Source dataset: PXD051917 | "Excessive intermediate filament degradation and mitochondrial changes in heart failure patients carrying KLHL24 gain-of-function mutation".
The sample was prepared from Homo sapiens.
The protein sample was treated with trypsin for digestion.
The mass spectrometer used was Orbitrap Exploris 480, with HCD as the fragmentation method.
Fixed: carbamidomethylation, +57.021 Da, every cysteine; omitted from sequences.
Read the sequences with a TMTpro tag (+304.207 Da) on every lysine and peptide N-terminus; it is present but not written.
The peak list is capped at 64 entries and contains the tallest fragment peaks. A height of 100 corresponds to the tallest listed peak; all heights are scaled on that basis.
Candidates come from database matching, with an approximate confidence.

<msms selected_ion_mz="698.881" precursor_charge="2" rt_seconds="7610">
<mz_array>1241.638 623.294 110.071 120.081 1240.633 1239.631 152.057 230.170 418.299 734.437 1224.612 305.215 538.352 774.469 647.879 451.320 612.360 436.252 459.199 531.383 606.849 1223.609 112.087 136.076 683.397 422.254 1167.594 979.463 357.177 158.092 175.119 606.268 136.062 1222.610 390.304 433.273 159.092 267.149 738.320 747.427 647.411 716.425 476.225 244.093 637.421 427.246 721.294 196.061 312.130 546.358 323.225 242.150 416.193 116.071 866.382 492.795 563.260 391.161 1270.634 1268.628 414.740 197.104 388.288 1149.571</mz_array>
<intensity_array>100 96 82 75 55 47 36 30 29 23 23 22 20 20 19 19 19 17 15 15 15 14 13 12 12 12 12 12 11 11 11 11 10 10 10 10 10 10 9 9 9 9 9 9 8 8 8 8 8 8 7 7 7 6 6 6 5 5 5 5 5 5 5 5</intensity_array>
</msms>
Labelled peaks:
175.119	y1
476.225	y4
623.294	y5
738.320	y6
866.382	y7
979.463	y8
418.299	b1
531.383	b2
774.469	b4
158.092	y1-NH3
312.130	y3-NH3
459.199	y4-NH3
606.268	y5-NH3
721.294	y6-NH3
390.304	a1
357.177	internal LQD
391.161	internal QDF
112.087	Imm-R-NH3
120.081	Imm-F
305.215	whole tag
Possible peptides:
1) LLQDFFN[-17.0265]GR (prob. 0.70)
Neutral mass: 1395.747 Da